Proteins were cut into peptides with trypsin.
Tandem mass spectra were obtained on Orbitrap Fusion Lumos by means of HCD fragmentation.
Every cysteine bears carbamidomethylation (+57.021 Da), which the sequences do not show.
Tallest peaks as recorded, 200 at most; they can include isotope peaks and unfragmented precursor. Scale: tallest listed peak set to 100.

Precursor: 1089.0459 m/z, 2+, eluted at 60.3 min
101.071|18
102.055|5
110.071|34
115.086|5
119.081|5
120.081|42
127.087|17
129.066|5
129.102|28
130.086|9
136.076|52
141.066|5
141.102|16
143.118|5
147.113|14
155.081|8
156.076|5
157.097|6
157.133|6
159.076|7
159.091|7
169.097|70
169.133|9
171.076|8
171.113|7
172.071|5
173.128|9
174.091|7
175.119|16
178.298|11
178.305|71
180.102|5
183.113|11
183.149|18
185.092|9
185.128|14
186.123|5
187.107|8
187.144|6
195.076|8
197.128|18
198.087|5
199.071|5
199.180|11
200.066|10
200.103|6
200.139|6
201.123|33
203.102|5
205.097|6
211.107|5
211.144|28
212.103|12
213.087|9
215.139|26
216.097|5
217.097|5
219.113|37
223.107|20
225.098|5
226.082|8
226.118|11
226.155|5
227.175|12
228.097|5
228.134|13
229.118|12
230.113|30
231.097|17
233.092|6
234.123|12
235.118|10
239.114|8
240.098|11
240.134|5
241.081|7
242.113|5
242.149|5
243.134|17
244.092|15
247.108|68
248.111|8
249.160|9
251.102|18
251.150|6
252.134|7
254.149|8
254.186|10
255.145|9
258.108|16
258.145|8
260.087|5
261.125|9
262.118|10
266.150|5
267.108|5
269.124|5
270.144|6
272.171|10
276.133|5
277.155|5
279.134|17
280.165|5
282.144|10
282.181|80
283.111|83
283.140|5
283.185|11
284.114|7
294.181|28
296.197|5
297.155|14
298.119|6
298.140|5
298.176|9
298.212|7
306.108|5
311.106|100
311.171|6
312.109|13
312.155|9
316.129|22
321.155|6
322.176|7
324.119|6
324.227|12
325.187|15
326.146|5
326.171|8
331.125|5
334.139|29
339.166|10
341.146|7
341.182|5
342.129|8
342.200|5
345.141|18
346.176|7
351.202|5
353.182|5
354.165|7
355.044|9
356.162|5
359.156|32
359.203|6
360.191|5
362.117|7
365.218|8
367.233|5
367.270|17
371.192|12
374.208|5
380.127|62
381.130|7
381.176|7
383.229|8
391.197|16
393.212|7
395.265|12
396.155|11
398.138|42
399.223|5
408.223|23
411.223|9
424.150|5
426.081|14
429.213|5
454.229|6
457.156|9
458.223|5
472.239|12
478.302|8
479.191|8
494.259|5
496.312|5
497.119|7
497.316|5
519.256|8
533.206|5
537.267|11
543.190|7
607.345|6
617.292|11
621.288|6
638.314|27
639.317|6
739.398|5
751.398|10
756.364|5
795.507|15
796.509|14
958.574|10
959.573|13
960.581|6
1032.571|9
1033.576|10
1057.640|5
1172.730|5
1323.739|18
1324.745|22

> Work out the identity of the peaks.
147.11: y1 +K
294.18: y2 +F
408.22: y3 +N
537.27: y4 +E
638.31: y5 +T
751.40: y6 +I
1032.57: y9 +PAI
311.11: b2 +M(ox)Y
398.14: b3 +S
129.10: y1-H2O
130.09: y1-NH3
277.16: y2-NH3
391.20: y3-NH3
519.26: y4-H2O
621.29: y5-NH3
247.11: b2-CH4SO
334.14: b3-CH4SO
380.13: b3-H2O
543.19: b4-H2O
283.11: a2
282.18: internal LPA
298.21: internal AII
341.15: internal TQE-H2O
345.14: internal TEN
353.18: internal QEL-H2O
359.16: internal TQE
371.19: internal QEL
395.27: internal LPAI
411.22: internal ELPA
458.22: internal ITEN
472.24: internal ITQE
496.31: internal PAIIT
101.07: imm(Q)
102.06: imm(E)
120.08: imm(F)
136.08: imm(Y)
248.11: b2-CH4SO isotope
283.19: internal LPA isotope
284.11: a2 isotope
312.11: b2 isotope
381.13: b3-H2O isotope
639.32: y5 isotope
1033.58: y9 isotope

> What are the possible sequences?
M(ox)YSYITQELPAIITENFK
ID confidence: 99%

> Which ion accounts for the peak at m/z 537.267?
m/z 537.267 is identified as y4, representing the last 4 residues (ENFK), charge 1+.

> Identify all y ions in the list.
y1, y2, y3, y4, y5, y6 and y9.

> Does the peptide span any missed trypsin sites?
No missed sites.

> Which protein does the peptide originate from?
S-formylglutathione hydrolase (O3P69_008535, A0AAW0SKI5), residues 152 to 169.